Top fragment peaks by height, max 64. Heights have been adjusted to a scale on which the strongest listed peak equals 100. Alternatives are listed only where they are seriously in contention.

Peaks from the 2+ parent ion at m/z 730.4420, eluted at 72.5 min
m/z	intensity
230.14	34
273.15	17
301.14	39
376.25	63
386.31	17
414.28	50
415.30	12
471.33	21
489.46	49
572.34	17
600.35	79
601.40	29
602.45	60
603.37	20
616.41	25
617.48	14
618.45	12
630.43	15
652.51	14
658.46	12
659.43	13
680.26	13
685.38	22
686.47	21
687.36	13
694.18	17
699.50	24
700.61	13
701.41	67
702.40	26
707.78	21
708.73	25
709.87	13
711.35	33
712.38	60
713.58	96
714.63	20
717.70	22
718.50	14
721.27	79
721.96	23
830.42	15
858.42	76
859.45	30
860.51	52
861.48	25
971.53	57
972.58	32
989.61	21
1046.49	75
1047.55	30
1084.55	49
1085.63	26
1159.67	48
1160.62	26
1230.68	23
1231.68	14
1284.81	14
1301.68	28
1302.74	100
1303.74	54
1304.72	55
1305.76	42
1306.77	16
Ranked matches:
#1 (tmt)-ALGEEELLK(tmt), 99%
Formula: C60[13C]8H116N12[15N]2O20 | Calculated mass: 1458.8699 Da | Precursor error: -0.3 ppm | Explained intensity: 54% | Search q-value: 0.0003 | Precursor neutral mass: 1458.869 Da
Annotation: 376.25 y1 | 489.46 y2 | 602.45 y3 | 860.51 y5 | 989.61 y6 | 1046.49 y7 | 1159.67 y8 | 301.14 b1 | 414.28 b2 | 471.33 b3 | 600.35 b4 | 858.42 b6 | 971.53 b7 | 1084.55 b8 | 711.35 b5-H2O | 273.15 a1 | 386.31 a2 | 572.34 a4 | 830.42 a6 | 721.27 p-H2O++ | 415.30 b2 isotope | 601.40 b4 isotope | 603.37 y3 isotope | 859.45 b6 isotope | 861.48 y5 isotope | 972.58 b7 isotope | 1047.55 y7 isotope | 1085.63 b8 isotope | 1160.62 y8 isotope

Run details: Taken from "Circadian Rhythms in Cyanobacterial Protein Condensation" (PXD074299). The sample analysed here came from Synechococcus elongatus PCC 7942 = FACHB-805. The study asks how the circadian clock controls glycogen metabolism in the cyanobacterium Synechococcus elongatus PCC 7942, focusing on rhythmic condensation of glycogen synthase GlgA. Cells collected at dawn and dusk were separated into insoluble pellet and soluble supernatant fractions, and their proteomes were compared by TMT-labelled quantitative proteomics. The sample: strain: PCC 7942; time: dawn; extract: insoluble pellet fraction. Digestion protease: trypsin. Mass spectrometer: Orbitrap Fusion Lumos. Fragmentation method: CID. The fragment scans are low resolution (about ±0.5 m/z).